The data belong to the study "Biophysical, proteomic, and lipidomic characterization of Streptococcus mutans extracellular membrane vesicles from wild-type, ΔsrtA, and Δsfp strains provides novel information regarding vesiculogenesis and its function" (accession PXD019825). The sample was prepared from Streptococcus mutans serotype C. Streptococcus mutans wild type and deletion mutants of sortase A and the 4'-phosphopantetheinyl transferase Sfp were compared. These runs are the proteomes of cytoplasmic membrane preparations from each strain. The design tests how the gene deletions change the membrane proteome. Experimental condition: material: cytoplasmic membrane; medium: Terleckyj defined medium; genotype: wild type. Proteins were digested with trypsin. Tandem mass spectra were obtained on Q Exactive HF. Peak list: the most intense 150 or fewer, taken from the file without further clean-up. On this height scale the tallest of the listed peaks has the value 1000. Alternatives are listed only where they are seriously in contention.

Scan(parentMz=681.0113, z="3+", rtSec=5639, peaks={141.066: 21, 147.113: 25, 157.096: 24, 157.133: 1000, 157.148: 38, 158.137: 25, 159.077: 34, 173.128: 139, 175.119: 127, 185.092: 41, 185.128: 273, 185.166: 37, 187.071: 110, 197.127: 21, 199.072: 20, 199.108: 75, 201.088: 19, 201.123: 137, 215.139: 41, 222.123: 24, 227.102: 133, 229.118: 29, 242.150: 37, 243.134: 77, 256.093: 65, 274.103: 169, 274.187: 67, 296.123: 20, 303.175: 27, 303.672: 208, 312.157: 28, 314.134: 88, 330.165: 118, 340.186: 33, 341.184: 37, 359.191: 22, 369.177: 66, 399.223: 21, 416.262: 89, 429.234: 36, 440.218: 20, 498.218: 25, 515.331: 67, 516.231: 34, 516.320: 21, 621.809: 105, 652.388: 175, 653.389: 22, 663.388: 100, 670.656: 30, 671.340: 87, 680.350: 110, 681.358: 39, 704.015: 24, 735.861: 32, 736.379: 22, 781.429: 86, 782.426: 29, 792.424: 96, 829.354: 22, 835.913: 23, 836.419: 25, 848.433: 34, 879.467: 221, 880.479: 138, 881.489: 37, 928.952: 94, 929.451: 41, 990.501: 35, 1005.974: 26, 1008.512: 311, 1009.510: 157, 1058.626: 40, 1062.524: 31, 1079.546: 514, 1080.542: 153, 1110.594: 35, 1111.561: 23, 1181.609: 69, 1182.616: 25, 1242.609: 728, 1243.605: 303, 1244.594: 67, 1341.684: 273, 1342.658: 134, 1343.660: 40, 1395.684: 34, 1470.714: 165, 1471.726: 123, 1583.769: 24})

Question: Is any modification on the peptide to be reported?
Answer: No, nothing to report.

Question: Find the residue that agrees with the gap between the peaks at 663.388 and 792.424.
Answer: A residue mass of 129.043, that of glutamate (E), matches the observed gap of 129.036.

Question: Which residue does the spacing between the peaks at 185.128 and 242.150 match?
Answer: The spacing of 57.022 matches glycine (G), whose residue mass is 57.021.

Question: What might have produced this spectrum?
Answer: AIGESLEVYAESEFNKVR - 99%

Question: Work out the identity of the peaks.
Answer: {"157.13": "a2+", "1242.61": "y10+", "1079.55": "y9+", "1008.51": "y8+", "1243.61": "y10+ isotope", "1341.68": "y11+", "185.13": "b2+", "879.47": "y7+", "274.10": "internal GES", "1470.71": "y12+", "1009.51": "y8+ isotope", "1080.54": "y9+ isotope", "173.13": "internal SL-CO", "201.12": "internal SL", "175.12": "y1+", "1471.73": "y12+ isotope", "330.17": "internal ESL", "187.07": "internal GE", "621.81": "y10++", "663.39": "y5+", "792.42": "y6+", "928.95": "y16++", "671.34": "y11++", "243.13": "internal LE", "274.19": "y2+", "256.09": "internal GES-H2O", "215.14": "internal LE-CO", "929.45": "y16++ isotope", "242.15": "b3+", "429.23": "internal SLEV", "990.50": "y8-H2O+", "159.08": "internal GE-CO", "735.86": "y12++", "1062.52": "y9-NH3+", "229.12": "internal EV", "312.16": "internal ESL-H2O", "158.14": "a2+ isotope", "836.42": "y14++ isotope", "835.91": "y14++", "516.32": "y4+", "440.22": "b5-H2O+", "201.09": "internal AE"}

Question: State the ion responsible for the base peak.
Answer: Peak m/z 157.133 -> a2+: the first 2 residues (AI), charge 1+, minus CO.

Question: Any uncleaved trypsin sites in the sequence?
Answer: Missed cleavages: 1; C-terminal to K16.